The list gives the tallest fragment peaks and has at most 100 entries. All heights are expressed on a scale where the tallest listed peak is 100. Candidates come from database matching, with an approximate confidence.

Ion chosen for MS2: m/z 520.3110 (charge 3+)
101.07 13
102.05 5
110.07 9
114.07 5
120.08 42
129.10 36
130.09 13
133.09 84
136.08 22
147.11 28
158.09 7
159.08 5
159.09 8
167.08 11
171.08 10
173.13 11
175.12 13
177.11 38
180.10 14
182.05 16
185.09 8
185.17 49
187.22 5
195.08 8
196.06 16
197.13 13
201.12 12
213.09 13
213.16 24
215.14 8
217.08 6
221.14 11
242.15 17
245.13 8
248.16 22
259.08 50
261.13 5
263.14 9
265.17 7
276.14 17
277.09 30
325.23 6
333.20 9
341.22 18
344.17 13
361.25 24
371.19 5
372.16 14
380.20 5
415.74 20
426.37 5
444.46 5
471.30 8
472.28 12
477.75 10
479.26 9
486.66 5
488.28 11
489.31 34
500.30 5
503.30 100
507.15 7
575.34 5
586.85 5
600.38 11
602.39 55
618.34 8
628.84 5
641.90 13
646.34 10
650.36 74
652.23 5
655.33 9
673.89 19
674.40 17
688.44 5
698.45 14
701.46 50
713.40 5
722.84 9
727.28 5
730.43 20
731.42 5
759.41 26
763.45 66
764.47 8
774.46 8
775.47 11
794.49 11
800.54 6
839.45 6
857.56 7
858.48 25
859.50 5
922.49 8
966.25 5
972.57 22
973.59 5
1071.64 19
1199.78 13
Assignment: VLM(+15.99)KVDGVVIQLTK
Confidence: 0.99
Elemental formula: C70H127N17O20S
Theoretical neutral mass: 1557.9164 Da
Organism: Homo sapiens
Neutral mass: 1557.911 Da
Peak assignments: {"101.07": "imm. Q", "129.10": "y1-H2O", "130.09": "y1-NH3", "147.11": "y1", "185.17": "a2", "213.16": "b2", "248.16": "y2", "341.22": "int VIQ", "361.25": "y3", "371.19": "int VDGV", "471.30": "y4-H2O", "472.28": "y4-NH3", "488.28": "b4", "489.31": "y4", "600.38": "y11^2", "602.39": "y5", "673.89": "y12^2", "701.46": "y6", "730.43": "y13^2", "759.41": "b7", "857.56": "y8", "858.48": "b8", "972.57": "y9", "1071.64": "y10"}

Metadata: The sample analysed here came from Homo sapiens. Protease: trypsin. The fragments were produced by HCD.